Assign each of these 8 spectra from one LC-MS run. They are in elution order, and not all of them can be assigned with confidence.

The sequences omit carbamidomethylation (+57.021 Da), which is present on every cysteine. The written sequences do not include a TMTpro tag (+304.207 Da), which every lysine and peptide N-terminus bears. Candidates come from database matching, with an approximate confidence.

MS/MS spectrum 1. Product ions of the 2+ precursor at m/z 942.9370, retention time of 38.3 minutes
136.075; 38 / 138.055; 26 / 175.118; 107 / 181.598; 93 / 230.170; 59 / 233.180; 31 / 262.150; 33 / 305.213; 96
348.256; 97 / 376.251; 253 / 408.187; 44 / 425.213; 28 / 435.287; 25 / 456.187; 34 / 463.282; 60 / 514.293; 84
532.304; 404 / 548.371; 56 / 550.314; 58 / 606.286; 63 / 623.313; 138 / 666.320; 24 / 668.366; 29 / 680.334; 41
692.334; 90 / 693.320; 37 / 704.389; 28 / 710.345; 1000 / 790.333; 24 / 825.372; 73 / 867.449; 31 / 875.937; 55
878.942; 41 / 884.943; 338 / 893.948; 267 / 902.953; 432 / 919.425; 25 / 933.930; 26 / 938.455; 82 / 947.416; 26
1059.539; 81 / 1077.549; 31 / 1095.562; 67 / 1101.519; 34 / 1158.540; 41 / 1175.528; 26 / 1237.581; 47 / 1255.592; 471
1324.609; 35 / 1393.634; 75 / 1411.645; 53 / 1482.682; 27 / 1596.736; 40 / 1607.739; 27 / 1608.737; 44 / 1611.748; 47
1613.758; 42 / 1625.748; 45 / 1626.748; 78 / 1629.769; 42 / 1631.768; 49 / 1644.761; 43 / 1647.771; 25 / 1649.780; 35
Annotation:
m/z 136.075: imm(Y)
m/z 175.118: y1+
m/z 262.150: y2+
m/z 305.213: cleaved tag
m/z 348.256: a1+
m/z 376.251: b1+
m/z 408.187: y3-NH3+
m/z 425.213: y3+
m/z 435.287: a2+
m/z 463.282: b2+
m/z 532.304: b3-H3PO4+
m/z 606.286: y5-NH3+
m/z 623.313: y5+
m/z 692.334: y6-H2O+
m/z 693.320: y6-NH3+
m/z 710.345: y6+
m/z 825.372: y7+
m/z 893.948: parent-H3PO4++
m/z 919.425: a6+
m/z 933.930: parent-H2O++
m/z 938.455: y8+
m/z 947.416: b6+
m/z 1077.549: b8-H3PO4+
m/z 1101.519: y9+
m/z 1158.540: y10+
m/z 1175.528: b8+
m/z 1237.581: y11-H2O+
m/z 1255.592: y11+
m/z 1324.609: y12-H3PO4+
m/z 1411.645: y13-H3PO4+
ID: ASS(ph)PGYIDSPTYSR
Match probability: 99%
Intensity explained: 63% | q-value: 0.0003 | Taxon: Mus musculus

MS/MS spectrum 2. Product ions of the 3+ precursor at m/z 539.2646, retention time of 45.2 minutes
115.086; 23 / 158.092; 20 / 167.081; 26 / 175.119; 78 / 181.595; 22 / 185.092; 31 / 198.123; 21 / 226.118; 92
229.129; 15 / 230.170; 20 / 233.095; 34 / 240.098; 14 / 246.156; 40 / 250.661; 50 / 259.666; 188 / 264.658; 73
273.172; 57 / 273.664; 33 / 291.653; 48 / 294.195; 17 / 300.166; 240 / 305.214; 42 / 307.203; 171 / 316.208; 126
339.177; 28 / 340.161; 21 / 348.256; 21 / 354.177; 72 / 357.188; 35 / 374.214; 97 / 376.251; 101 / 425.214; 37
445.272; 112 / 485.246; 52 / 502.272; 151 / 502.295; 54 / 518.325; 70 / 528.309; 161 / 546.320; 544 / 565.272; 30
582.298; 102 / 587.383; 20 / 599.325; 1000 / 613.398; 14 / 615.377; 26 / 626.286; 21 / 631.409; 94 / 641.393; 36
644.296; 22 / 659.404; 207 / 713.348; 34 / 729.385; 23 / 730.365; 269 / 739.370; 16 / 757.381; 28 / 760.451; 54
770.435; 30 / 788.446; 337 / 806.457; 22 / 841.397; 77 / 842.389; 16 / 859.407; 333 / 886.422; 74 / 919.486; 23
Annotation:
m/z 158.092: y1-NH3+
m/z 175.119: y1+
m/z 198.123: internal PQ-CO
m/z 226.118: internal PQ
m/z 229.129: y2-NH3+
m/z 246.156: y2+
m/z 291.653: y5-NH3++
m/z 300.166: y5++
m/z 305.214: cleaved tag
m/z 348.256: a1+
m/z 354.177: internal PQQ
m/z 357.188: y3-NH3+
m/z 374.214: y3+
m/z 376.251: b1+
m/z 425.214: internal PQQA
m/z 445.272: b2-H3PO4+
m/z 485.246: y4-NH3+
m/z 502.272: y4+
m/z 546.320: b3-H3PO4+
m/z 582.298: y5-NH3+
m/z 599.325: y5+
m/z 626.286: b3-H2O+
m/z 644.296: b3+
m/z 659.404: b4-H3PO4+
m/z 729.385: a4+
m/z 730.365: y6+
m/z 739.370: b4-H2O+
m/z 757.381: b4+
m/z 788.446: b5-H3PO4+
m/z 841.397: y7-H2O+
m/z 842.389: y7-NH3+
m/z 859.407: y7+
m/z 886.422: b5+
m/z 919.486: b6-H3PO4+
ID: AS(ph)TIEMPQQAR
Match probability: 98%
Intensity explained: 73% | Taxon: Mus musculus

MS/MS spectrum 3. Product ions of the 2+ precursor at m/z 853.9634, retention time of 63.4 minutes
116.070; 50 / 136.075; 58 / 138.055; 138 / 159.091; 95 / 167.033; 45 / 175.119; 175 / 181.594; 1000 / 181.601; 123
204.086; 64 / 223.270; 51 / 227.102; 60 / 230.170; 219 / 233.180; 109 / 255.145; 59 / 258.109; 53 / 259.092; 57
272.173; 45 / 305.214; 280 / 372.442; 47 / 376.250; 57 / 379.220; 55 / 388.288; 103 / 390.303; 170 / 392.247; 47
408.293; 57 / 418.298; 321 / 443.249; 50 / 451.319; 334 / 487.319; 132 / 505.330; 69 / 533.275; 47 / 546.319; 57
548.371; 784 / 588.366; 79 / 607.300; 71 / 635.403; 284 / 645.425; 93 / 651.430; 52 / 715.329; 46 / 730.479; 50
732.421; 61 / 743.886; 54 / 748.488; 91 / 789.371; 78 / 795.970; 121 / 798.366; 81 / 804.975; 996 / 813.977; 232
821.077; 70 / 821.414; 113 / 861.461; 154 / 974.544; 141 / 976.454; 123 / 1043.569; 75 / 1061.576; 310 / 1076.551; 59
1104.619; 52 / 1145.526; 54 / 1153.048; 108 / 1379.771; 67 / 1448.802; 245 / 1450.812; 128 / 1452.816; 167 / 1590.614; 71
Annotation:
m/z 305.214: cleaved tag
m/z 390.303: a1+
m/z 418.298: b1+
m/z 451.319: y1+
m/z 487.319: b2-H2O+
m/z 505.330: b2+
m/z 548.371: y2+
m/z 588.366: b3-H2O+
m/z 635.403: y3+
m/z 730.479: y4-H2O+
m/z 732.421: b5-H3PO4+
m/z 748.488: y4+
m/z 804.975: parent-H3PO4++
m/z 861.461: b6-H3PO4+
m/z 974.544: b7-H3PO4+
m/z 1061.576: b8-H3PO4+
m/z 1104.619: y8-H3PO4+
ID: LSTGS(ph)ELSPK
Match probability: 60%
Other candidates: LST(ph)GSELSPK (35%)
Taxon: Mus musculus

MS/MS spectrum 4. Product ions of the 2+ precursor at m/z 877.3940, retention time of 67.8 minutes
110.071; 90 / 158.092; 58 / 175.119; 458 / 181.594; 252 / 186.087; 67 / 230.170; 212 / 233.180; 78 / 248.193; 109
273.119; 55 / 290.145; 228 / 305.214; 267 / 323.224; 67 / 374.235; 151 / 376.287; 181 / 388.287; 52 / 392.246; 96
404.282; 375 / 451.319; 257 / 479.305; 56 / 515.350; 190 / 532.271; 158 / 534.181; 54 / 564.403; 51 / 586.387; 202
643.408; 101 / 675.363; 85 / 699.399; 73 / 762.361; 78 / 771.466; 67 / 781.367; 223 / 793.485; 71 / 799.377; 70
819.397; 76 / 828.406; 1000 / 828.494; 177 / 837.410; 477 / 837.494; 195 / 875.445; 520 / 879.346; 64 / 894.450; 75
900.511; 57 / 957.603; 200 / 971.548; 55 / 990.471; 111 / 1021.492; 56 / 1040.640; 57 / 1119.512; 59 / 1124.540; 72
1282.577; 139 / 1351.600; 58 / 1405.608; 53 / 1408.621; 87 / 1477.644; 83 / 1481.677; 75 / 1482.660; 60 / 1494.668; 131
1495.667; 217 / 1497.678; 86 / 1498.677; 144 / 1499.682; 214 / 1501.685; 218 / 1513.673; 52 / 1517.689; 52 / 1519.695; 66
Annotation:
m/z 158.092: y1-NH3+
m/z 175.119: y1+
m/z 273.119: y2-NH3+
m/z 290.145: y2+
m/z 305.214: cleaved tag
m/z 532.271: y4+
m/z 762.361: y6+
m/z 781.367: b4-H3PO4+
m/z 828.406: parent-H3PO4++
m/z 875.445: y7+
m/z 879.346: b4+
m/z 894.450: b5-H3PO4+
m/z 990.471: y8+
m/z 1119.512: y9+
m/z 1124.540: b7-H3PO4+
m/z 1282.577: y10+
ID: S(ph)YEDLTELEDR
Match probability: 99%
Intensity explained: 37% | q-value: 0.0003 | Taxon: Mus musculus

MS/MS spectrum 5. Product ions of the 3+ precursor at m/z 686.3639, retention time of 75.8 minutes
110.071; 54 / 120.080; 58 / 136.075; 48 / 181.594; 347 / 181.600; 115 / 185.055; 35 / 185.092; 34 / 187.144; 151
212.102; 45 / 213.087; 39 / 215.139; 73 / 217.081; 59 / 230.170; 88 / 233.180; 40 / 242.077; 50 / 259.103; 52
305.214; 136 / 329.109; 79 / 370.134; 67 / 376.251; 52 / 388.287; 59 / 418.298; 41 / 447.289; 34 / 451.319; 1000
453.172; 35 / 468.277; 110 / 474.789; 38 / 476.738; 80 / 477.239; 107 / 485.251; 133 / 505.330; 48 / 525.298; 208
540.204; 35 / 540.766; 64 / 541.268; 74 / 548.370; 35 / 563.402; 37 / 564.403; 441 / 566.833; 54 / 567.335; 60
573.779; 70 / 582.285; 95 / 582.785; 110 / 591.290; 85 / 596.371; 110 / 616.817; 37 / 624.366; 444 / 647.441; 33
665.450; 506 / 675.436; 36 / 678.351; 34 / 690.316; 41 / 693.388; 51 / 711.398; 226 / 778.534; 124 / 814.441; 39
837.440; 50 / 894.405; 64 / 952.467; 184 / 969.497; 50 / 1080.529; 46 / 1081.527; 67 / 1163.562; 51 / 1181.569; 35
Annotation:
m/z 136.075: imm(Y)
m/z 187.144: internal TL-CO
m/z 215.139: internal TL
m/z 305.214: cleaved tag
m/z 451.319: y1+
m/z 468.277: b1+
m/z 525.298: b2+
m/z 564.403: y2+
m/z 596.371: a3+
m/z 624.366: b3+
m/z 647.441: y3-H2O+
m/z 665.450: y3+
m/z 693.388: b4-H2O+
m/z 711.398: b4+
m/z 778.534: y4+
m/z 837.440: b6-H3PO4+
m/z 952.467: b7-H3PO4+
m/z 1080.529: b8-H3PO4+
m/z 1181.569: b9-H3PO4+
ID: YGVSGS(ph)DQTLTIK
Match probability: 98%
Intensity explained: 58% | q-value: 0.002 | Taxon: Mus musculus

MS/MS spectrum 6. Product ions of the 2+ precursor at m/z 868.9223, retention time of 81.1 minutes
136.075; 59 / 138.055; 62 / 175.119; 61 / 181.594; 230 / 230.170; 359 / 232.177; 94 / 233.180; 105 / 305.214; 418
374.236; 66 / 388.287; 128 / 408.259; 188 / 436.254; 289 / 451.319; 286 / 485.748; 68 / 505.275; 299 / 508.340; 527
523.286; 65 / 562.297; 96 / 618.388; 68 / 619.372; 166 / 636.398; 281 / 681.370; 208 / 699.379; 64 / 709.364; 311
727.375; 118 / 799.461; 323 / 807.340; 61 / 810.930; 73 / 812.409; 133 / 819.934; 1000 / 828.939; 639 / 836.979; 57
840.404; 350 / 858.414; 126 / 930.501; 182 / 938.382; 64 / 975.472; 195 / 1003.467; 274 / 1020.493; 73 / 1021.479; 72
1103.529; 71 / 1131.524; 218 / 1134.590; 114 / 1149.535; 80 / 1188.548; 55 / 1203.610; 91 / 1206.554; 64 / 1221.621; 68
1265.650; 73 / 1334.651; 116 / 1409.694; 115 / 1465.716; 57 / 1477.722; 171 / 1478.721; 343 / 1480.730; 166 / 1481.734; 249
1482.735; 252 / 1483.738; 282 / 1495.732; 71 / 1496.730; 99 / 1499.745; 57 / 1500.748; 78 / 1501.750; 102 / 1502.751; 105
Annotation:
m/z 136.075: imm(Y)
m/z 305.214: cleaved tag
m/z 408.259: a1+
m/z 436.254: b1+
m/z 451.319: y1+
m/z 505.275: b2-H3PO4+
m/z 508.340: y2+
m/z 562.297: b3-H3PO4+
m/z 618.388: y3-H2O+
m/z 619.372: y3-NH3+
m/z 636.398: y3+
m/z 709.364: b4-H3PO4+
m/z 799.461: y4+
m/z 807.340: b4+
m/z 819.934: parent-H3PO4++
m/z 840.404: b5-H3PO4+
m/z 930.501: y5+
m/z 938.382: b5+
m/z 1003.467: b6-H3PO4+
m/z 1131.524: b7-H3PO4+
m/z 1134.590: y7+
m/z 1188.548: b8-H3PO4+
m/z 1203.610: y8-H3PO4+
ID: MS(ph)GFMYQGK
Match probability: 99%
Intensity explained: 50% | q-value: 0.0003 | Taxon: Mus musculus

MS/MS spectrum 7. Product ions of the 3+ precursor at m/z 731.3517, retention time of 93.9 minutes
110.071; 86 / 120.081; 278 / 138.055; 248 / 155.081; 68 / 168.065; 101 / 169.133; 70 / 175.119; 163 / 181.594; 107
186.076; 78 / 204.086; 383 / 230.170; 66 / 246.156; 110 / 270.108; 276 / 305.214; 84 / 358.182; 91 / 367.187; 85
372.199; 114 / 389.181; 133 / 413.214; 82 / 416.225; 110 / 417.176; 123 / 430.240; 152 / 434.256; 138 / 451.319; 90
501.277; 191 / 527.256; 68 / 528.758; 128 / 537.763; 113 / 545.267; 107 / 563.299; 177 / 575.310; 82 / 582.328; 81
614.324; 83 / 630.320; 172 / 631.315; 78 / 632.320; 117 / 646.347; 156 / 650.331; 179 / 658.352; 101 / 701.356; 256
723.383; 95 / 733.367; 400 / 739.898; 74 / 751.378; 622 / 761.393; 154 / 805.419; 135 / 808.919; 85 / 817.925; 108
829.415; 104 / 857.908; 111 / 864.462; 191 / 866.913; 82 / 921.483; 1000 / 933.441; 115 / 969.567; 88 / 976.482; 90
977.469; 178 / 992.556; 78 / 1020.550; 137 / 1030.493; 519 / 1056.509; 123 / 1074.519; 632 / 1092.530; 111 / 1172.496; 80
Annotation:
m/z 120.081: imm(F)
m/z 155.081: internal PG
m/z 175.119: y1+
m/z 246.156: y2+
m/z 270.108: internal PGD
m/z 305.214: cleaved tag
m/z 416.225: y4-H3PO4+
m/z 417.176: internal PGDF
m/z 434.256: b1+
m/z 537.763: y10-H3PO4++
m/z 545.267: y5-H3PO4+
m/z 563.299: b2+
m/z 632.320: b3-H2O+
m/z 650.331: b3+
m/z 658.352: y6-H3PO4+
m/z 723.383: a4+
m/z 733.367: b4-H2O+
m/z 751.378: b4+
m/z 805.419: y7-H3PO4+
m/z 864.462: b5+
m/z 921.483: b6+
m/z 977.469: y9-H3PO4+
m/z 992.556: a7+
m/z 1020.550: b7+
m/z 1074.519: y10-H3PO4+
m/z 1172.496: y10+
ID: EESTLGVPGDFLETS(ph)AR
Match probability: 55%
Other candidates: EESTLGVPGDFLET(ph)SAR (40%)
Taxon: Mus musculus

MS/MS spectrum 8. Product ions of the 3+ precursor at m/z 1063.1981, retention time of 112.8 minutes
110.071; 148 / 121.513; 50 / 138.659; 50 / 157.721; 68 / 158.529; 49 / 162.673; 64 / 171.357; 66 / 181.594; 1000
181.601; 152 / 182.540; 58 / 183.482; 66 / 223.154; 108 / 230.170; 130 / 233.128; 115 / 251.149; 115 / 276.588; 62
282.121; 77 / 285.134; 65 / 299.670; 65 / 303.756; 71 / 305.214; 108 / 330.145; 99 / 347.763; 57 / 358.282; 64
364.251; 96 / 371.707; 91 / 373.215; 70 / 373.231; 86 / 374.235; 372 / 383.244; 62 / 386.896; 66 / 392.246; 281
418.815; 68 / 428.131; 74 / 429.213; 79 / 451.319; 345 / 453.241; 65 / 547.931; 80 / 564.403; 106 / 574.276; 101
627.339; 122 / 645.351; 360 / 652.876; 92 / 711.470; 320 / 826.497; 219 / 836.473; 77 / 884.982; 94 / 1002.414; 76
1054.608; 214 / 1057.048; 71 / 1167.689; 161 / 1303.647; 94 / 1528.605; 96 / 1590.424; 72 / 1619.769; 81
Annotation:
m/z 110.071: imm(H)
m/z 305.214: cleaved tag
m/z 364.251: a1+
m/z 392.246: b1+
m/z 451.319: y1+
m/z 564.403: y2+
m/z 645.351: b4-H3PO4+
m/z 652.876: y8++
m/z 711.470: y3+
m/z 826.497: y4+
m/z 884.982: y12++
m/z 1054.608: y6+
m/z 1167.689: y7+
ID: SPSS(ph)PYSVETPYGFHLDLDFLK
Match probability: 70%
Other candidates: SPS(ph)SPYSVETPYGFHLDLDFLK (20%); S(ph)PSSPYSVETPYGFHLDLDFLK (5%)
Taxon: Mus musculus

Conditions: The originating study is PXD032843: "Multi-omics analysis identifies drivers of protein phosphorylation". The material is from Mus musculus. The study asks which genetic factors drive protein phosphorylation across genetically diverse mice. Heart, kidney and liver from one male and one female mouse of each of 58 Collaborative Cross strains were profiled for proteins, phosphopeptides and transcripts. Phosphorylation QTL were mapped and mediation analysis identified kinases and other regulators. Each run is a TMT multiplex of many mice. Experimental condition: strain: Collaborative Cross strains (mixed in multiplex); material: heart; treatment: fasted 6 hours; extract: Fe-NTA phosphopeptide enrichment; multiplexed samples: male and female mice of 58 Collaborative Cross strains plus pooled reference. The enzyme used for digestion was trypsin. Fragmentation by HCD.